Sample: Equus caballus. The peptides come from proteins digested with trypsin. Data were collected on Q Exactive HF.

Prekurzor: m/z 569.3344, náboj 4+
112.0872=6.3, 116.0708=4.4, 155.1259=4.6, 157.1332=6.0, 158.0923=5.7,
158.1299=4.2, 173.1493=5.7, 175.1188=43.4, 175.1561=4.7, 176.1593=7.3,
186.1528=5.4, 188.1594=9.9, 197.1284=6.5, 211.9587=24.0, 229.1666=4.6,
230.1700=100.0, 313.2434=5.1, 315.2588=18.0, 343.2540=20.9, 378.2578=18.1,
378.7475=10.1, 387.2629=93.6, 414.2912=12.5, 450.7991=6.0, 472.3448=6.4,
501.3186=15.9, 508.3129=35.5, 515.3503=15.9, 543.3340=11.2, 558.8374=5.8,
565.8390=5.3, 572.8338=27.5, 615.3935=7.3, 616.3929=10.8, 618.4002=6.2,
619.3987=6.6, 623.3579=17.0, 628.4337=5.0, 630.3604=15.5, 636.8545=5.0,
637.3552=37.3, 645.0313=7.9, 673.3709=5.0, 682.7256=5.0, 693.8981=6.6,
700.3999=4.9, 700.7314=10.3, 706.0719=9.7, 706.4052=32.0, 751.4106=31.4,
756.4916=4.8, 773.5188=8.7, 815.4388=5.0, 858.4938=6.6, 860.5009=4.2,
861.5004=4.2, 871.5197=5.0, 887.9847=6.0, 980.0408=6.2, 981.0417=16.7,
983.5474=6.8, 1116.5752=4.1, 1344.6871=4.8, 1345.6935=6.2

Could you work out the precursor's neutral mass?
Taking the proton mass 1.00728 off the m/z and then multiplying by 4 gives 2273.308 Da.

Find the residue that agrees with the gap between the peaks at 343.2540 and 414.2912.
Observed 71.0372, residue mass 71.0371, matched to alanine (A).

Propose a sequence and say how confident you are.
[+229.1629]-IAEK[+229.1629]DEEIDQLK[+229.1629]R
Certainty: 99%
Next best: n/a

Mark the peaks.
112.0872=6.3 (Imm-R-NH3), 116.0708=4.4 (unassigned), 155.1259=4.6 (unassigned), 157.1332=6.0 (unassigned), 158.0923=5.7 (y1-NH3),
158.1299=4.2 (unassigned), 173.1493=5.7 (unassigned), 175.1188=43.4 (y1), 175.1561=4.7 (unassigned), 176.1593=7.3 (unassigned),
186.1528=5.4 (unassigned), 188.1594=9.9 (unassigned), 197.1284=6.5 (unassigned), 211.9587=24.0 (unassigned), 229.1666=4.6 (unassigned),
230.1700=100.0 (whole tag), 313.2434=5.1 (unassigned), 315.2588=18.0 (a1), 343.2540=20.9 (b1), 378.2578=18.1 (unassigned),
378.7475=10.1 (y4-NH3 2+), 387.2629=93.6 (y4 2+), 414.2912=12.5 (b2), 450.7991=6.0 (b4 2+), 472.3448=6.4 (unassigned),
501.3186=15.9 (y6 2+), 508.3129=35.5 (b5 2+), 515.3503=15.9 (y2-NH3), 543.3340=11.2 (b3), 558.8374=5.8 (unassigned),
565.8390=5.3 (y7 2+), 572.8338=27.5 (b6 2+), 615.3935=7.3 (unassigned), 616.3929=10.8 (unassigned), 618.4002=6.2 (unassigned),
619.3987=6.6 (unassigned), 623.3579=17.0 (unassigned), 628.4337=5.0 (y3-NH3), 630.3604=15.5 (y8 2+), 636.8545=5.0 (unassigned),
637.3552=37.3 (b7 2+), 645.0313=7.9 (unassigned), 673.3709=5.0 (int. AEK[+229.1629]D), 682.7256=5.0 (unassigned), 693.8981=6.6 (b8 2+),
700.3999=4.9 (unassigned), 700.7314=10.3 (unassigned), 706.0719=9.7 (unassigned), 706.4052=32.0 (unassigned), 751.4106=31.4 (b9 2+),
756.4916=4.8 (y4-NH3), 773.5188=8.7 (y4), 815.4388=5.0 (b10 2+), 858.4938=6.6 (unassigned), 860.5009=4.2 (unassigned),
861.5004=4.2 (unassigned), 871.5197=5.0 (y5-NH3), 887.9847=6.0 (unassigned), 980.0408=6.2 (unassigned), 981.0417=16.7 (unassigned),
983.5474=6.8 (unassigned), 1116.5752=4.1 (unassigned), 1344.6871=4.8 (unassigned), 1345.6935=6.2 (unassigned)

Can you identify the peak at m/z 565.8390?
m/z 565.8390 is y7 2+: the last 7 residues (EIDQLKR), charge 2+.

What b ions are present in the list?
b1, b2, b3, b4, b5, b6, b7, b8, b9 and b10.

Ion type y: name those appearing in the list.
y1, y4, y6, y7 and y8.

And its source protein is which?
Myosin-2 (MYH2, Q8MJV1), residues 1578 to 1590; number of other genes with the same peptide: 1.